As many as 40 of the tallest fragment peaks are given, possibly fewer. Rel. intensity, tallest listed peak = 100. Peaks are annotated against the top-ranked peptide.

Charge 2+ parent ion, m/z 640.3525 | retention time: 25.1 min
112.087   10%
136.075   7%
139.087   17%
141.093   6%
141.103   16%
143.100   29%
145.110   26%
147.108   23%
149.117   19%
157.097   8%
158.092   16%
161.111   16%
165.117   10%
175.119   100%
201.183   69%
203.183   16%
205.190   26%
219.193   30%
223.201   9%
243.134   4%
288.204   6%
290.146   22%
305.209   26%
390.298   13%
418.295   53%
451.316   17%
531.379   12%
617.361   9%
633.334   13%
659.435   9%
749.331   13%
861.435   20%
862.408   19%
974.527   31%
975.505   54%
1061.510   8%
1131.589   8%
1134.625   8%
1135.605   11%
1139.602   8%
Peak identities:
y1+ 175.119
y2+ 290.146
y6+ 749.331
y7+ 862.408
b1+ 418.295
b2+ 531.379
b3+ 659.435
y1-NH3+ 158.092
a1+ 390.298
immonium R-NH3 112.087
Proposed sequence: [+304.2054]-LIQMAEDR - low, 50%; alternatively [+304.2054]-LLQMAEDR - low, 50%
Neutral mass: 1278.690 Da

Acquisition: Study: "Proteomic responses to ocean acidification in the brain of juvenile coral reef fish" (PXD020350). In terms of species, the sample is from Acanthochromis polyacanthus. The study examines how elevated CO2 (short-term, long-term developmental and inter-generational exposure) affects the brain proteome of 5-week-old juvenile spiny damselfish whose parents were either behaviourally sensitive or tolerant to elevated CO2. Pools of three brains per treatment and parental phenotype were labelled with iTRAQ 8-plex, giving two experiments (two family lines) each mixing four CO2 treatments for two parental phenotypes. Proteins were digested with trypsin. Recorded on Q Exactive HF.